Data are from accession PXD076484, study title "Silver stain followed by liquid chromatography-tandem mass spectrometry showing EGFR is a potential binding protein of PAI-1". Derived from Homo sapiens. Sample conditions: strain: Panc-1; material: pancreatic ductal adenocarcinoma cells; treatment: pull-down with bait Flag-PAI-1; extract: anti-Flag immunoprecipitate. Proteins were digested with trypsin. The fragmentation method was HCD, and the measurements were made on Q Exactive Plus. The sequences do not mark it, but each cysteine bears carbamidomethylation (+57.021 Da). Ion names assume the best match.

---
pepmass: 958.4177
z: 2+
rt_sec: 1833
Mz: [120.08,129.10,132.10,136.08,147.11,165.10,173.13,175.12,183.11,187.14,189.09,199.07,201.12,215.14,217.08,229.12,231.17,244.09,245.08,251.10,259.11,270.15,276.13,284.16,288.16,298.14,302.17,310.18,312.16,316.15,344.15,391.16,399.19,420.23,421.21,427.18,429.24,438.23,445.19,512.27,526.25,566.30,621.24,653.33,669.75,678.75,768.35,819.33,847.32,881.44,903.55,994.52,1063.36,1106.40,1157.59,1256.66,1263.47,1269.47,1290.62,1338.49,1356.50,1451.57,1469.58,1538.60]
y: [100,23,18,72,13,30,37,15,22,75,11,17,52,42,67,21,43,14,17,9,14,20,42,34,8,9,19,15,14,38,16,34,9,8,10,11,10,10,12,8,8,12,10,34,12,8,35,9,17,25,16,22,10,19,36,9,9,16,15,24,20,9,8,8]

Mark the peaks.
F immonium 120.08, y1 132.10, Y immonium 136.08, y2 231.17, b2-NH3 259.11, internal-SLS-H2O 270.15, b2 276.13, internal-SLS 288.16, internal-SEV-H2O 298.14, internal-SEV 316.15, b3 391.16, y4-H2O 429.24, b12-H2O++ 669.75, b12++ 678.75, a7 819.33, b7 847.32, b10 1106.40, b11 1269.47, b12-H2O 1338.49, b12 1356.50, b13-H2O 1451.57, b13 1469.58, b14-H2O 1538.60

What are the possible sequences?
FQDMMGHGSDYSLSEVL - 99%

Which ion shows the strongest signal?
m/z: 120.08 | Ion: F immonium | Description: the immonium ion of phenylalanine

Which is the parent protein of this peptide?
X-ray repair cross-complementing protein 6 (XRCC6, P12956), residues 131 to 147.

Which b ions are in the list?
b2, b3, b7, b10, b11, b12 and b13.